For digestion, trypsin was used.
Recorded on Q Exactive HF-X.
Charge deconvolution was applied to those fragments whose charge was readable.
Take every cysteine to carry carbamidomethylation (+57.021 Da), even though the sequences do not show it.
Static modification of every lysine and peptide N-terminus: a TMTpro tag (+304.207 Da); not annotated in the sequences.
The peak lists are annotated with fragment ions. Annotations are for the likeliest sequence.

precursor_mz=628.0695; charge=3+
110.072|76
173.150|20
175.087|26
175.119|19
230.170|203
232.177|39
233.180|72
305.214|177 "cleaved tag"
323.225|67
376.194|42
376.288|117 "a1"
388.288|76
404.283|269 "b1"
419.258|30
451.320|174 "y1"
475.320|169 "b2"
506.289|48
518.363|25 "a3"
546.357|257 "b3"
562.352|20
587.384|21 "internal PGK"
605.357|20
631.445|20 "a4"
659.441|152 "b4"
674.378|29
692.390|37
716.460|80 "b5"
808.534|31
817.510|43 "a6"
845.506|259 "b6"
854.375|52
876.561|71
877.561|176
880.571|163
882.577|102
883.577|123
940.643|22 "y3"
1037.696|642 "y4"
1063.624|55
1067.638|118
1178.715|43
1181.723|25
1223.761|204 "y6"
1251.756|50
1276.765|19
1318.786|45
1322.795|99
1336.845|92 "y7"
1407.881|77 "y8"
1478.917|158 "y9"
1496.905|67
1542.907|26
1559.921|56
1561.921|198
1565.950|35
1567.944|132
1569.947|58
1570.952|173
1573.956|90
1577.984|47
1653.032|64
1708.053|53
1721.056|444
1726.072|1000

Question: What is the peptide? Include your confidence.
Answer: {"VAAIGEPGKK": "secure, 99%"}

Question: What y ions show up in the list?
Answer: y1, y3, y4, y6, y7, y8 and y9.

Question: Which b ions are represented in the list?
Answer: b1, b2, b3, b4, b5 and b6.

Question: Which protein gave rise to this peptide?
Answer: Myosin heavy chain, cardiac muscle isoform isoform X3 (LOC103050634, A0A9F2QWV4), residues 285 to 294.

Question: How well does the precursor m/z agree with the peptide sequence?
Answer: m/z (calc) = 628.0696; error = -0.1 ppm.